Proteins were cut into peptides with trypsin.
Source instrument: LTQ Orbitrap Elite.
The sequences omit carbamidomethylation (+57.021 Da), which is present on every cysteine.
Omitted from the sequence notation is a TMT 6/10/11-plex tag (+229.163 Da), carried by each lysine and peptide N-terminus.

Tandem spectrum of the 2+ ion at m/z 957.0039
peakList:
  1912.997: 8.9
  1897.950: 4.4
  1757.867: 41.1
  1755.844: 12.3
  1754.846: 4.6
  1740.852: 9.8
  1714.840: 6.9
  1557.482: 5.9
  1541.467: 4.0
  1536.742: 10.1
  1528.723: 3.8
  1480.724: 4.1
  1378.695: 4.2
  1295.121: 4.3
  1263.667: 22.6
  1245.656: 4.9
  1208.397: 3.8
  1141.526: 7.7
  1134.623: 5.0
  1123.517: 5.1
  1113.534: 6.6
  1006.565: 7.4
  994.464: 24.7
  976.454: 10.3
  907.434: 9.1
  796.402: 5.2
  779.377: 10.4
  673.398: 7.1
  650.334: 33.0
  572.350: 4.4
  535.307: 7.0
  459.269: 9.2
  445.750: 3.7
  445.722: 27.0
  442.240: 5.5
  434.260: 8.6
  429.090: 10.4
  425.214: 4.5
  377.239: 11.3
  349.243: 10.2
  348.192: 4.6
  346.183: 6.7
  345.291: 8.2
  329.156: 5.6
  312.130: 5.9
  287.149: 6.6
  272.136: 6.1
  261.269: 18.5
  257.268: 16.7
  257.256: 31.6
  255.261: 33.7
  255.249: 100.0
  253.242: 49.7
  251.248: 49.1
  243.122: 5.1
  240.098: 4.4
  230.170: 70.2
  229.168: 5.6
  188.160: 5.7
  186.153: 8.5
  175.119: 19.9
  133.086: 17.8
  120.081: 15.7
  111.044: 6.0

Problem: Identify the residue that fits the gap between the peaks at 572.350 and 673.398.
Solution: Delta = 101.048; match: threonine (T) (residue mass 101.048).

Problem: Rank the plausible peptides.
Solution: FGTDEQSFVTILGNR (99%)

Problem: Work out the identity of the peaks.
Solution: 120.081: imm. F | 175.119: y1 | 230.170: cleaved tag | 272.136: y2-NH3 | 329.156: y3-NH3 | 346.183: y3 | 348.192: internal-FVT | 349.243: a1 | 377.239: b1 | 434.260: b2 | 442.240: y4-NH3 | 459.269: y4 | 535.307: b3 | 572.350: y5 | 650.334: b4 | 673.398: y6 | 779.377: b5 | 907.434: b6 | 976.454: b7-H2O | 994.464: b7 | 1006.565: y9 | 1113.534: a8 | 1123.517: b8-H2O | 1134.623: y10 | 1141.526: b8 | 1245.656: y11-H2O | 1263.667: y11 | 1378.695: y12 | 1912.997: precursor

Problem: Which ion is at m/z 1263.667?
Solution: The peak at m/z 1263.667 is y11: the last 11 residues (EQSFVTILGNR), charge 1+.

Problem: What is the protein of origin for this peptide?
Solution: Annexin (A0A3Q2DYM4), residues 183 to 197 (not unique: other genes encoding it, 1).